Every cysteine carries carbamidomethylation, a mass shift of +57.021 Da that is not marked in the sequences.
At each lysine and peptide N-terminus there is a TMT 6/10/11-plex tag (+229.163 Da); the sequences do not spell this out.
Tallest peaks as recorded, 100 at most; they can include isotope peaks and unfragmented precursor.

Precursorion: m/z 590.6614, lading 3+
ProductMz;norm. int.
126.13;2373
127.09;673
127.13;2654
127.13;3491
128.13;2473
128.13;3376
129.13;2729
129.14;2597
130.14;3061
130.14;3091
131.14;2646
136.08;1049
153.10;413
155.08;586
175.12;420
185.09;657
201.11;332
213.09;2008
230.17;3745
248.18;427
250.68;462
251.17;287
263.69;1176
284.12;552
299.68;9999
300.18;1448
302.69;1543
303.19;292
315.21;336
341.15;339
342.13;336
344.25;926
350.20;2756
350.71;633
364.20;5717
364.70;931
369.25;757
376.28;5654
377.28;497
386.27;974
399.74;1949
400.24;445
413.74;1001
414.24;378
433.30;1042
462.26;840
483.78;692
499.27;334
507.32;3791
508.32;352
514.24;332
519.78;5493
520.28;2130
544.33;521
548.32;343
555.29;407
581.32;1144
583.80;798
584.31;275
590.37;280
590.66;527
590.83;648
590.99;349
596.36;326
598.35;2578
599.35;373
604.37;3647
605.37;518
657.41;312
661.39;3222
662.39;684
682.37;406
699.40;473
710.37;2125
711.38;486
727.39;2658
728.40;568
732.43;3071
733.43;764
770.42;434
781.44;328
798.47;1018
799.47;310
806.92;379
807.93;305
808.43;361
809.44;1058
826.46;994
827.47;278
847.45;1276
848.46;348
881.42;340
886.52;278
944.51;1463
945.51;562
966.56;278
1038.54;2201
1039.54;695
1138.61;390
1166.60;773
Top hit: RPDEVPDAGPMK (confident)
PTMs: only the fixed ones; Precursor error: +4.3 ppm; From protein: Isoform 3 of Neuroplastin (Nptn, P97300-3); Precursor neutral mass: 1768.962 Da; Stretches of unproven order: P2-D3
Assignments:
reporter ion: 126.13
internal GP-CO: 127.09
reporter ion: 127.13
reporter ion: 127.13
reporter ion: 128.13
reporter ion: 128.13
reporter ion: 129.13
reporter ion: 129.14
reporter ion: 130.14
reporter ion: 130.14
reporter ion: 131.14
internal GP: 155.08
internal PD-CO: 185.09
internal PD: 213.09
cleaved tag: 230.17
internal PDA: 284.12
b(3)^2: 299.68
b(3)^2 iso1: 300.18
y(3)^2: 302.69
y(3)^2 iso1: 303.19
internal PDAG: 341.15
internal PDE: 342.13
b(4)^2: 364.20
b(4)^2 iso1: 364.70
y(1): 376.28
y(1) iso1: 377.28
b(1): 386.27
b(5)^2: 413.74
b(5)^2 iso1: 414.24
b(6)^2: 462.26
y(2): 507.32
y(2) iso1: 508.32
b(7)^2: 519.78
b(7)^2 iso1: 520.28
b(8)^2: 555.29
b(3)-NH3: 581.32
b(9)^2: 583.80
b(9)^2 iso1: 584.31
prec^3: 590.66
prec^3 iso1: 590.99
b(3): 598.35
b(3) iso1: 599.35
y(3): 604.37
y(3) iso1: 605.37
y(4): 661.39
y(4) iso1: 662.39
a(4): 699.40
b(4)-NH3: 710.37
b(4)-NH3 iso1: 711.38
b(4): 727.39
b(4) iso1: 728.40
y(5): 732.43
y(5) iso1: 733.43
a(5): 798.47
a(5) iso1: 799.47
b(5)-NH3: 809.44
b(5): 826.46
b(5) iso1: 827.47
y(6): 847.45
y(6) iso1: 848.46
y(7): 944.51
y(7) iso1: 945.51
b(7): 1038.54
b(7) iso1: 1039.54
a(9): 1138.61
b(9): 1166.60

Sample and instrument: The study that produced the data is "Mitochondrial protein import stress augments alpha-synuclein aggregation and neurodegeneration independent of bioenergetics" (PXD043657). Source organism: Mus musculus. The sample: material: spinal cord, Triton X-100 insoluble fraction; extract: 0.5% Triton X-100 insoluble fraction. Proteins were subjected to digestion with trypsin. The mass spectrometer was Orbitrap Fusion Lumos.